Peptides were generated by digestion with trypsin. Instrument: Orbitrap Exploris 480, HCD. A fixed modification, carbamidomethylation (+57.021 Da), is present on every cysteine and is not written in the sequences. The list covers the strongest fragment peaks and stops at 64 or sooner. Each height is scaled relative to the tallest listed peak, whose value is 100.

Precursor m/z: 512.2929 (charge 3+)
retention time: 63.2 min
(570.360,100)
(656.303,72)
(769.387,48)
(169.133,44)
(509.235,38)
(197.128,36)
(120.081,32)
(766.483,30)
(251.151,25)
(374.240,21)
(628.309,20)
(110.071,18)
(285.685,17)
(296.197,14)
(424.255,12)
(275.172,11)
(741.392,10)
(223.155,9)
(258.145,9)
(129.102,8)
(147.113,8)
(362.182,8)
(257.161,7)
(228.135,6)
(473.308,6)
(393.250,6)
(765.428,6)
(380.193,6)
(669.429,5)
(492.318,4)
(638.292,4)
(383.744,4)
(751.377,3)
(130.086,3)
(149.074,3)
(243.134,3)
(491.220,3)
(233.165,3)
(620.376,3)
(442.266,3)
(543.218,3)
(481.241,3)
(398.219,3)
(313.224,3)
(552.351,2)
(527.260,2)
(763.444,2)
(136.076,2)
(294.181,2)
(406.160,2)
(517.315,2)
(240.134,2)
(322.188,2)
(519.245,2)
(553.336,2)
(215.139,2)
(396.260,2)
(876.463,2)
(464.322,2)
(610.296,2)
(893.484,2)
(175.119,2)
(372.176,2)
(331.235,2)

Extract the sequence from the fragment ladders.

Precursor m/z = 512.2929, charge = 3+, neutral mass = 1533.857 Da.

y ions: C-terminus first, starting mass water plus a proton (19.018):
y1 147.113: +128.095 = K
y2 275.172: +128.059 = Q
y3 374.240: +99.068 = V
y4 473.308: +99.068 = V
y5 570.360: +97.052 = P
y6 669.429: +99.069 = V
y7 766.483: +97.054 = P
Between the last y ion and the whole peptide (MH+): 768.38 = residues left unassigned

The b ladder begins at 1.007 (a proton) and is read from the N-terminus:
b2 251.151: +250.144 = a gap that may be H + L/I (this step gives no order)
b3 380.193: +129.042 = E
b4 509.235: +129.042 = E
b5 656.303: +147.068 = F
b6 769.387: +113.084 = L/I

Combined: [250.144]EEFLPVPVVQK. These steps give only the mass of each gap. L = Leu or Ile.

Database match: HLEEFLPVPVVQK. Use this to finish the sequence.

The gap of 250.144 is HL, calculated 250.143.
Its calculated mass is 1533.856 Da, and the precursor gives 1533.857.

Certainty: secure, 99%
Explained peaks: 147.113 = y(1), 275.172 = y(2), 374.240 = y(3), 473.308 = y(4), 570.360 = y(5), 285.685 = y(5)^2, 669.429 = y(6), 766.483 = y(7), 383.744 = y(7)^2, 251.151 = b(2), 380.193 = b(3), 509.235 = b(4), 656.303 = b(5), 769.387 = b(6), 129.102 = y(1)-18, 130.086 = y(1)-17, 257.161 = y(2)-18, 258.145 = y(2)-17, 553.336 = y(5)-17, 362.182 = b(3)-18, 491.220 = b(4)-18, 638.292 = b(5)-18, 751.377 = b(6)-18, 223.155 = a(2), 481.241 = a(4), 628.309 = a(5), 741.392 = a(6), 169.133 = int(PV-28), 197.128 = int(PV), 215.139 = int(LE-28), 228.135 = int(VQ), 243.134 = int(LE), 294.181 = int(PVP), 296.197 = int(VPV), 372.176 = int(LEE), 393.250 = int(PVPV), 406.160 = int(EEF), 424.255 = int(PVVQ), 492.318 = int(PVPVV), 519.245 = int(LEEF), 620.376 = int(PVPVVQ), 110.071 = imm H, 120.081 = imm F